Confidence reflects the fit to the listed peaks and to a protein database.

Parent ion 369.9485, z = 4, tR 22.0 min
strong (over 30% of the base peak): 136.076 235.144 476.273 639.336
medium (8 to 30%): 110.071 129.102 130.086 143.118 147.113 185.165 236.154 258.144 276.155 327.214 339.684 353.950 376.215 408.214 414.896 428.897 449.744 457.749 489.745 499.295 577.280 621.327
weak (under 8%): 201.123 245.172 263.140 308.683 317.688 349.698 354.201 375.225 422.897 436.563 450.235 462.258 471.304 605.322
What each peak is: {"y1 +K": 147.113, "y5²⁺": 339.684, "y6²⁺ +H": 408.214, "y7²⁺ +Y": 489.745, "b3 +GLR": 327.214, "b5 +AT": 499.295, "y1-H2O": 129.102, "y1-NH3": 130.086, "y6-CH4SO²⁺": 376.215, "y7-CH4SO²⁺": 457.749, "a2": 143.118, "a5": 471.304, "p-CH4SO⁴⁺": 353.950, "immonium H": 110.071, "immonium Y": 136.076, "p-CH4SO⁴⁺ 13C": 354.201}
Peptide call: GLRATYHRLM[Oxidation]DK (confidence 90%)
Calculated mass: 1475.7667 Da | Error: -1.2 ppm | Matched intensity: 55% | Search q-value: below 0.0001 | Species: Mus musculus | Order not shown by the fragments: G1-R3, A4-T5, R8-D11

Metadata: Source organism: Mus musculus. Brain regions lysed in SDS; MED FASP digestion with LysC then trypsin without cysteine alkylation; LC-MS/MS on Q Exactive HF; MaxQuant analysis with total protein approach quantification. Digestion was done with trypsin. Setup: Q Exactive HF, HCD.